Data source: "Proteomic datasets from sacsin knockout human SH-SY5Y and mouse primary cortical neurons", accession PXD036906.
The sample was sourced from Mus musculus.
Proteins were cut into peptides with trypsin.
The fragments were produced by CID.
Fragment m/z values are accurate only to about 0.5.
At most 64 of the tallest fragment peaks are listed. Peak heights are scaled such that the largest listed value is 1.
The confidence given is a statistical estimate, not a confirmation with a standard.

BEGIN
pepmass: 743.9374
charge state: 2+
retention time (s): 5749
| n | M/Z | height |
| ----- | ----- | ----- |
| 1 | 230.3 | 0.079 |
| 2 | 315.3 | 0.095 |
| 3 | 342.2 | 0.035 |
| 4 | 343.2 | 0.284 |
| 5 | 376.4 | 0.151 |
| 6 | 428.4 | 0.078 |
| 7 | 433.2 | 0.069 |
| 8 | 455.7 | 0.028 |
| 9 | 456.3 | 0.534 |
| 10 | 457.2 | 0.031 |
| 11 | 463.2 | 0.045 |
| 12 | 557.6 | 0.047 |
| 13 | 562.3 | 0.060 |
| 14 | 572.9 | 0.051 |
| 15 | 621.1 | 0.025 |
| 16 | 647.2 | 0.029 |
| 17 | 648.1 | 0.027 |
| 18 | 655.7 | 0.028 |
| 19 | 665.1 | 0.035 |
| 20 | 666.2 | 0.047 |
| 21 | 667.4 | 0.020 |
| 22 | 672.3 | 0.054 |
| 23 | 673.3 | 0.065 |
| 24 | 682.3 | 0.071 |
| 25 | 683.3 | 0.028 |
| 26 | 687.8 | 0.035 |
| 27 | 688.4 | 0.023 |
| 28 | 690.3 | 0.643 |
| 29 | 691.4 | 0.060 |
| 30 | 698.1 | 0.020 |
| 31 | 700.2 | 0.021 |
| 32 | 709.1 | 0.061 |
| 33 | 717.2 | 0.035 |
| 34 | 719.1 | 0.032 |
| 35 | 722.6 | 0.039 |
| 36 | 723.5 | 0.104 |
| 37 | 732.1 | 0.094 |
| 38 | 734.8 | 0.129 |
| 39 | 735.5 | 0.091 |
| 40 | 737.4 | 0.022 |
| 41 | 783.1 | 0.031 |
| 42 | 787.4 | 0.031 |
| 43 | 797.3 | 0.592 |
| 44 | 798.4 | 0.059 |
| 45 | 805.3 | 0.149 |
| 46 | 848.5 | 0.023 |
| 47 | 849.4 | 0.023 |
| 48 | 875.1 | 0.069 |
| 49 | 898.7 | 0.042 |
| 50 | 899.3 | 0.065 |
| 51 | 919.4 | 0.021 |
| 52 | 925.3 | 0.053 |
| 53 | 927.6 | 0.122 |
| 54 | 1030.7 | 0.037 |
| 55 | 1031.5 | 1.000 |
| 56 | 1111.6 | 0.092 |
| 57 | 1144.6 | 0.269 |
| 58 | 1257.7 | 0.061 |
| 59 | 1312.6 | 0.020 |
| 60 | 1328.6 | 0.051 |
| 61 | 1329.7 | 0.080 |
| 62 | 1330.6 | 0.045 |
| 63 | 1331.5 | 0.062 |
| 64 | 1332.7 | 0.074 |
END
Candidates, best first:
1) [TMT6plex]-LLPEDQWK[TMT6plex]: 99%
Formula: C64[13C]8H113N13[15N]2O18; Matched intensity: 70%; Species: Mus musculus; Precursor neutral mass: 1485.860 Da; Order not fixed by the main ion series: P3-E4
Fragment ions: [(315.3, "a1"), (343.2, "b1"), (376.4, "y1"), (428.4, "a2"), (456.3, "b2"), (457.2, "b2 13C"), (562.3, "y2"), (572.9, "y7++"), (673.3, "y3-NH3"), (682.3, "b4"), (683.3, "b4 13C"), (690.3, "y3"), (691.4, "y3 13C"), (734.8, "prec-H2O++"), (787.4, "y4-H2O"), (797.3, "b5"), (798.4, "b5 13C"), (805.3, "y4"), (925.3, "b6"), (1031.5, "y6"), (1111.6, "b7"), (1144.6, "y7")]